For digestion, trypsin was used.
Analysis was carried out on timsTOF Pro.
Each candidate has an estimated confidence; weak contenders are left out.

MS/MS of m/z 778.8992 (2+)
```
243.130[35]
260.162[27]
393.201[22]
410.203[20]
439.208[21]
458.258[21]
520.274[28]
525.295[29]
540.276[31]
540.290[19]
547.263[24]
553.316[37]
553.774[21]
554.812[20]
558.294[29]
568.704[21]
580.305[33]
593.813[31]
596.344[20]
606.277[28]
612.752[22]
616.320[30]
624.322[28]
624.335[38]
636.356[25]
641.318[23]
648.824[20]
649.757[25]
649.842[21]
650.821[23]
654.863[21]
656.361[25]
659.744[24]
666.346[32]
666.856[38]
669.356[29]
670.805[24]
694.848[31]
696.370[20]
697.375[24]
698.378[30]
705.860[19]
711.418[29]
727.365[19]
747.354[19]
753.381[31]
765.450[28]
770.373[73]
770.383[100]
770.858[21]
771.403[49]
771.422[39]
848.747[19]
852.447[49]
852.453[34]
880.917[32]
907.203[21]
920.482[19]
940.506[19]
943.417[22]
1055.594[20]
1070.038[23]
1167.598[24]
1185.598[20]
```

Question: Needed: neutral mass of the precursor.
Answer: M = (m/z − 1.00728) × 2 = 1555.784 Da.

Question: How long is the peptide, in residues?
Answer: 13 residues.

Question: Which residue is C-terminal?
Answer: Lysine, symbol K.

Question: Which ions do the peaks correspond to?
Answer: 624.335 -> y5; 753.381 -> y6 +E; 852.447 -> y7 +V; 1167.598 -> y10 +ESV; 243.130 -> b2 +IE; 606.277 -> b5 +FES; 648.824 -> y11-H2O 2+; 770.383 -> p-NH3 2+

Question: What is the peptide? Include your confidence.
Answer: {"IEFESVVENVTYK": 0.99}

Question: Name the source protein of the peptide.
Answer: DNA-directed RNA polymerase subunit beta' (rpoC, A0A5C6KXU1), residues 1042 to 1054.

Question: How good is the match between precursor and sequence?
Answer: Calculation gives m/z 778.8958, hence an error of +4.4 ppm.

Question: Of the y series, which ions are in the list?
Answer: y5, y6, y7 and y10.